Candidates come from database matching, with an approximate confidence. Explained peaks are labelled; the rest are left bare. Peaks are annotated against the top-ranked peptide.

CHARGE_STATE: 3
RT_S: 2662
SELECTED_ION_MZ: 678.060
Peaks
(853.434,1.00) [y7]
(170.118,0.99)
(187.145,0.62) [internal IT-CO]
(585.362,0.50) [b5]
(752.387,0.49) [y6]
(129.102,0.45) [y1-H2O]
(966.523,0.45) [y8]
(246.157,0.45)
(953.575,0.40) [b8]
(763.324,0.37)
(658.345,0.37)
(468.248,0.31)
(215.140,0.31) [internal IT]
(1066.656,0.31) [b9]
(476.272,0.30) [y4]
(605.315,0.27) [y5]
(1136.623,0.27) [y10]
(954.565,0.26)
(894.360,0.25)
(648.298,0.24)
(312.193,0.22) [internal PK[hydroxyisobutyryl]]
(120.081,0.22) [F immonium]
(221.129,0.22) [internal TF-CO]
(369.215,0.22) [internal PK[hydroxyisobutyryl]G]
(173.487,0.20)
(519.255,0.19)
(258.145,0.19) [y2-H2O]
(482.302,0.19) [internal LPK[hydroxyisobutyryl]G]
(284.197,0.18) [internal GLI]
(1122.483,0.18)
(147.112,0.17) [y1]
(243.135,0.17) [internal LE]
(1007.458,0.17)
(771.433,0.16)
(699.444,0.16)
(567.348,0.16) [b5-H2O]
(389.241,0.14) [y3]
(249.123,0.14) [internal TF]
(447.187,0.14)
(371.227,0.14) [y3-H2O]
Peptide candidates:
- TKLELPK[hydroxyisobutyryl]GLITFESLEK (0.90)
Formula: C94H158N20O29; Calculated mass: 2031.1504 Da; Share of listed intensity explained: 63%; Bonds covered: 10 of 16; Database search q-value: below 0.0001; Source protein: Plasminogen receptor (KT) (Plgrkt, Q9D3P8); Location: 119-135; Taxon: Mus musculus; Observed mass: 2031.158 Da; Order not fixed by the main ion series: T1-L5, P6-K7, L15-E16

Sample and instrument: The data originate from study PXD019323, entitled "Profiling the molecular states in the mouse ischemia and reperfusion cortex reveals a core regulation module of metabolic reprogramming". Biological source: Mus musculus. Peptides were produced with trypsin as the protease. The mass spectrometer used was Q Exactive Plus, with HCD as the fragmentation method.